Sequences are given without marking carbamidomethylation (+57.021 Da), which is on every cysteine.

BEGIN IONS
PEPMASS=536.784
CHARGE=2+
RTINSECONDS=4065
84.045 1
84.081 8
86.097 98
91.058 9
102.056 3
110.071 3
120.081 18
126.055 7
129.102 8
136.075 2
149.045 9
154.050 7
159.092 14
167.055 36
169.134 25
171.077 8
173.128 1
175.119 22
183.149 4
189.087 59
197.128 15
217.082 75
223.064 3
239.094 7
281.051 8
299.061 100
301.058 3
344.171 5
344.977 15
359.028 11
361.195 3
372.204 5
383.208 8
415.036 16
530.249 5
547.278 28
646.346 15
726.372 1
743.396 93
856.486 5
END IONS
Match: SEIPVWWR
Match confidence: near certain
Competing matches: none close
Modifications: none
Calculated mass: 1071.5502 Da
Cleavages seen: 6 of 7
Order taken from the database: S1-E2
Fragment matches: 175.12 y1 | 361.20 y2 | 547.28 y3 | 646.35 y4 | 743.40 y5 | 372.20 y5²⁺ | 856.49 y6 | 217.08 b2 | 344.17 y2-NH3 | 530.25 y3-NH3 | 726.37 y5-NH3 | 189.09 a2 | 169.13 internal PV-CO | 197.13 internal PV | 383.21 internal PVW | 84.05 imm(E-H2O) | 86.10 imm(L/I) | 102.06 imm(E) | 159.09 imm(W)

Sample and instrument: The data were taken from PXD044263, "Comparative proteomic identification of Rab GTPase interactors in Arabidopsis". The sample material stems from Arabidopsis thaliana. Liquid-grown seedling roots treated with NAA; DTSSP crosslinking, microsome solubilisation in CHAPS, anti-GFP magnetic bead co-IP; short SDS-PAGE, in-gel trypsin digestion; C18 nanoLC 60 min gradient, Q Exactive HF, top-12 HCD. Sample details: strain: Col-0; material: roots; treatment: naphthyl acetic acid; dose: 5 µM; time: 3 days after treatment (17 days growth); medium: 0.3x Murashige and Skoog, 1% sucrose, liquid; extract: anti-GFP co-immunoprecipitation of crosslinked microsomes. Digestion: trypsin.